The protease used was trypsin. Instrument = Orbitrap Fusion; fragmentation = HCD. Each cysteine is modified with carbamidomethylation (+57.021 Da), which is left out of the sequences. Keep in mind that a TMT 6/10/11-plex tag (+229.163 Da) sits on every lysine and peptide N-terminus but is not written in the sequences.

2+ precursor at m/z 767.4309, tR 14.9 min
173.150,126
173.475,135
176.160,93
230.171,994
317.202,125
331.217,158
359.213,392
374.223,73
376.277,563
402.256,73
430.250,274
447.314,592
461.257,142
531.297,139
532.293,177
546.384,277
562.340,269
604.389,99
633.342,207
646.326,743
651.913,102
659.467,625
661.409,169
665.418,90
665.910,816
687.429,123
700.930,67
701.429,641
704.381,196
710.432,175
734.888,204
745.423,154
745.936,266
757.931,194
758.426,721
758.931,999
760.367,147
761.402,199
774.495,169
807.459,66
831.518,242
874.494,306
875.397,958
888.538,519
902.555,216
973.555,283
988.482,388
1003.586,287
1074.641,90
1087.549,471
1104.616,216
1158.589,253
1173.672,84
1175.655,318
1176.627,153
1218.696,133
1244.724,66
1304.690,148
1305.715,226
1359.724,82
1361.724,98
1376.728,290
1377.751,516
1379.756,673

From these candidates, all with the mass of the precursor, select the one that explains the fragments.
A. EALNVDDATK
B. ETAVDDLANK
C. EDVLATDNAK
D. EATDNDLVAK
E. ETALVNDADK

D; EATDNDLVAK.

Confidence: 0.99
Peak annotations: 230.171 [tag ion], 331.217 [a1], 359.213 [b1], 376.277 [y1], 402.256 [a2], 430.250 [b2], 447.314 [y2], 531.297 [b3], 546.384 [y3], 646.326 [b4], 659.467 [y4], 758.426 [precursor-H2O++], 758.931 [precursor-H2O++ iso1], 760.367 [b5], 774.495 [y5], 875.397 [b6], 888.538 [y6], 988.482 [b7], 1087.549 [b8], 1104.616 [y8], 1158.589 [b9], 1175.655 [y9]